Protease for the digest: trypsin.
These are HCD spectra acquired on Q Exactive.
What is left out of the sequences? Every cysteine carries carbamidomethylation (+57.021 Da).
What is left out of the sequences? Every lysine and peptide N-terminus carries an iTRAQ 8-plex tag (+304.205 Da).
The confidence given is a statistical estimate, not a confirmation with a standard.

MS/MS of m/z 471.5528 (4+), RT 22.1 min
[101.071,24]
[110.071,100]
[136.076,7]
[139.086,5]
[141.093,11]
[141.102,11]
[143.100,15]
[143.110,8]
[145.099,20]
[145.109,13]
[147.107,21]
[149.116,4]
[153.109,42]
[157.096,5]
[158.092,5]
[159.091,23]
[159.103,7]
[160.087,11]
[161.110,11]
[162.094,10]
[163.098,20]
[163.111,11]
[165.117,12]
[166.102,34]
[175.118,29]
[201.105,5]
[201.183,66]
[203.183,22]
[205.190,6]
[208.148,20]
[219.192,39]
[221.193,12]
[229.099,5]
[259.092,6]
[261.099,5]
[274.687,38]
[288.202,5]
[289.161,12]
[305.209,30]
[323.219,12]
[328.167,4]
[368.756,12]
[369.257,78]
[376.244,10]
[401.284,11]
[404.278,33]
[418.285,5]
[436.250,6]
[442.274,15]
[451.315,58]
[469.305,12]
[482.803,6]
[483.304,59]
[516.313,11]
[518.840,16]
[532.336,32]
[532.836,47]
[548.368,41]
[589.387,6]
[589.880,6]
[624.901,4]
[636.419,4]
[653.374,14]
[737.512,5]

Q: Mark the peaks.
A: 274.687 (y2^2), 305.209 (cleaved tag), 328.167 (internal-PMV), 369.257 (b1^2), 451.315 (y1), 483.304 (b3^2), 516.313 (y7-H2O^2), 532.836 (b4^2), 548.368 (y2), 589.387 (b5^2), 624.901 (b6^2), 737.512 (b1)

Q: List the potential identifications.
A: KPMVLASPK
Confidence: 99%

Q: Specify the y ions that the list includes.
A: y1 and y2.

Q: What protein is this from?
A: Tubulin alpha chain (PCOR1329_LOCUS59089, A0ABN9VP90, Prorocentrum cordatum), residues 620 to 628.

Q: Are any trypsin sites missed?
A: Count: 0.